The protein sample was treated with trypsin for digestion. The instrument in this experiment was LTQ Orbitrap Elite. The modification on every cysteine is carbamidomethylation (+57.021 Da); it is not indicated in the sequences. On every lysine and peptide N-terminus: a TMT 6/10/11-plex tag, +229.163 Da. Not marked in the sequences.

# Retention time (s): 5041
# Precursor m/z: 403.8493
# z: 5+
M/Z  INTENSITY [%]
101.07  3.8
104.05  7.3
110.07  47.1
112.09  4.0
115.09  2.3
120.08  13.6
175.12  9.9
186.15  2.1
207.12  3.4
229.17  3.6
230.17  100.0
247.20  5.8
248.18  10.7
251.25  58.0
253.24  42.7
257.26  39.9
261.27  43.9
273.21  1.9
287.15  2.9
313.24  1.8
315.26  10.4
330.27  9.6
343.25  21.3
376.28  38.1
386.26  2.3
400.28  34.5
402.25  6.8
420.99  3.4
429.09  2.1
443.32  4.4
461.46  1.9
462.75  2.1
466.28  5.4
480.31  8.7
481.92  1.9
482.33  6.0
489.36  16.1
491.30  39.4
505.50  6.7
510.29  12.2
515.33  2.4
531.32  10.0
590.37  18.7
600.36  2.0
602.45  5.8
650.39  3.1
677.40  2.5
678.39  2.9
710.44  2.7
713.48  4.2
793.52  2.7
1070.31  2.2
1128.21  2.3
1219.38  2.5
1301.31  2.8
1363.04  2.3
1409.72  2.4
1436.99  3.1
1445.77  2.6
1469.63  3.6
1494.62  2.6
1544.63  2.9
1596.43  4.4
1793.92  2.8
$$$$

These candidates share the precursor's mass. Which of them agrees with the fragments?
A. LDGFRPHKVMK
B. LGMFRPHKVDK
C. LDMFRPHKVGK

B, that is, LGMFRPHKVDK. Number of matched b and y ions: 3 for A, 8 for B and 2 for C.

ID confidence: 99%
Ions assigned:
immonium M 104.05
immonium H 110.07
immonium R-17 112.09
immonium F 120.08
cleaved tag 230.17
a(1) 315.26
b(1) 343.25
y(1) 376.28
b(2) 400.28
b(6)^2 466.28
y(2) 491.30
b(3) 531.32
y(3) 590.37
a(4) 650.39
b(4) 678.39